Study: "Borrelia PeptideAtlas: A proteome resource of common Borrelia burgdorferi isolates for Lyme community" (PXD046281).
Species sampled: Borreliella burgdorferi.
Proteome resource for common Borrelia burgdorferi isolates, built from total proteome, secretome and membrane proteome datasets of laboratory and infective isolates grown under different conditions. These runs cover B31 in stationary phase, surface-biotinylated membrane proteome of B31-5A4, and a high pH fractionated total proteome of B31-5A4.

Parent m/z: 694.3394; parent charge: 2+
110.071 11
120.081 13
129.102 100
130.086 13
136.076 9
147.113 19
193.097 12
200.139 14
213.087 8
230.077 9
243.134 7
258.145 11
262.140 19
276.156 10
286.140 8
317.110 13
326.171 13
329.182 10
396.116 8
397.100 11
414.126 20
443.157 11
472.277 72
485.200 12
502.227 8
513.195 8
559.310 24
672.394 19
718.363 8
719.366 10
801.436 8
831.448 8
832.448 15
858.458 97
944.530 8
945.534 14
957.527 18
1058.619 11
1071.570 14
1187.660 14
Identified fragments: y1 +K (147.113) | y2 +D (262.140) | y4 +PL (472.277) | y5 +S (559.310) | y6 +L (672.394) | y7 +E (801.436) | y8 +G (858.458) | y9 +V (957.527) | y10 +N (1071.570) | b3 +SN[Deamidated]N (317.110) | y1-H2O (129.102) | y1-NH3 (130.086) | b4-NH3 (414.126) | b5-NH3 (513.195) | internal-N[Deamidated]N (230.077) | internal-EL (243.134) | internal-VGE (286.140) | internal-PLD (326.171)
Potential peptides:
#1 SN[Deamidated]NNVGELSPLDK - 80%
#2 SNN[Deamidated]NVGELSPLDK - 15%
Measured neutral mass: 1386.664 Da